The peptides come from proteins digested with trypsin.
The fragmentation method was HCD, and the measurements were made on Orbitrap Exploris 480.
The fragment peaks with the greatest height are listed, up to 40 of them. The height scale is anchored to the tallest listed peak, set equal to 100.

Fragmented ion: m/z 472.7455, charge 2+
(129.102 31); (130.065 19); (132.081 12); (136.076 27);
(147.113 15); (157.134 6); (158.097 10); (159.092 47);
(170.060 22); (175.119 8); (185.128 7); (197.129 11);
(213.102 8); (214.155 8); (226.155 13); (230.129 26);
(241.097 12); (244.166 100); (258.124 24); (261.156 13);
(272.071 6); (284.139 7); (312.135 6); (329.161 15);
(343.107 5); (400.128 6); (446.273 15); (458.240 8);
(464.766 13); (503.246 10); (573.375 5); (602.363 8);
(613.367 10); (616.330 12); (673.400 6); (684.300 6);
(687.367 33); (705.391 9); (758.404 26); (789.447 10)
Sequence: WAALSGDPK (confidence 99%)
Elemental formula: C43H65N11O13 | Explained intensity: 58% | Cleavages seen: 6 of 8 | Protein match: Urocanate hydratase (hutU, A0ABY3GX94) | Residues: 360-368 | Order not shown by the fragments: S5-D7
Explained peaks:
y1-H2O 129.102
y1 147.113
int. AL-CO 157.134
immonium W 159.092
int. AL 185.128
y2-H2O 226.155
a2 230.129
y2 244.166
b2 258.124
b3 329.161
y5 503.246
y6 616.330
y7 687.367
y8 758.404